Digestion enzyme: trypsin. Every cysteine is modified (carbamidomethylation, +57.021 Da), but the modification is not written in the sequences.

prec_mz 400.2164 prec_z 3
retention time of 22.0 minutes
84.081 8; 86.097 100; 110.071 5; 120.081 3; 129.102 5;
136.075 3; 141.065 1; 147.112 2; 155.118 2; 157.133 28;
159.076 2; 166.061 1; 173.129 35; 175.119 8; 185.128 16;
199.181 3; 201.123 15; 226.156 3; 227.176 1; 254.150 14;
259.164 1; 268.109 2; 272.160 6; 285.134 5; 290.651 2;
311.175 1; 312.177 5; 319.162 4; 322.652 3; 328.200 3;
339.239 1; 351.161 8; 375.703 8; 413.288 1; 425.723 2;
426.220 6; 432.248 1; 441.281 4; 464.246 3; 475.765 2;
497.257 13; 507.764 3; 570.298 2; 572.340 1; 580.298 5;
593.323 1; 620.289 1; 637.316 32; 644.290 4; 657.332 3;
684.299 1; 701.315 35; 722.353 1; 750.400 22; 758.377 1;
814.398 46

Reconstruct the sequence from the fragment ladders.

The 3+ precursor at m/z 400.2164 corresponds to a neutral mass of 1197.627 Da.

y ions, from the C-terminus, starting at water plus a proton (19.018):
y1 175.119: +156.101 = R
y2 312.177: +137.058 = H
y3 426.220: +114.043 = N
y4 497.257: +71.037 = A
y5 644.290: +147.033 = M(+15.99)
y6 701.315: +57.025 = G
y7 814.398: +113.083 = L/I
Step from the last y ion to MH+: 384.24 = a gap of unknown composition

The b ladder begins at 1.007 (a proton) and is read from the N-terminus:
b2 185.128: +184.121 = a gap, perhaps A + L/I
b3 272.160: +87.032 = S

Between the cleavages of b 272.160 and y 814.398, by the precursor mass: 113.08 = L/I

These singly charged ions give only part of the sequence: [184.121]SLLGM(ox)ANHR. I and L are not distinguished.

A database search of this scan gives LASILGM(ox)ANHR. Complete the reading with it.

The gap of 184.121 is LA, calculated 184.121.
Calculated mass 1197.629 Da; observed 1197.627 Da.

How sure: confident
Assignments:
ion	m/z
imm. L/I	86.097
y7	814.398
int. SI-28	173.129
y6	701.315
y6-64	637.316
a2	157.133
y7-64	750.400
b2	185.128
int. SI	201.123
b3-18	254.150
y4	497.257
y1	175.119
y6^2	351.161
b3	272.160
y3	426.220
imm. H	110.071
y2	312.177
y5-64	580.298
y5	644.290
y6-64^2	319.162
y8^2	464.246
y9^2	507.764
int. IL-28	199.181
y5^2	322.652
int. AS	159.076
y5-64^2	290.651
int. AS-18	141.065
int. IL	227.176
y8-64^2	432.248
Probably co-isolated: KAGAITSYM(ox)IK/3 at m/z 400.22, with y1 147.112, b4 328.200, b5 441.281, y4 570.298, y6 758.377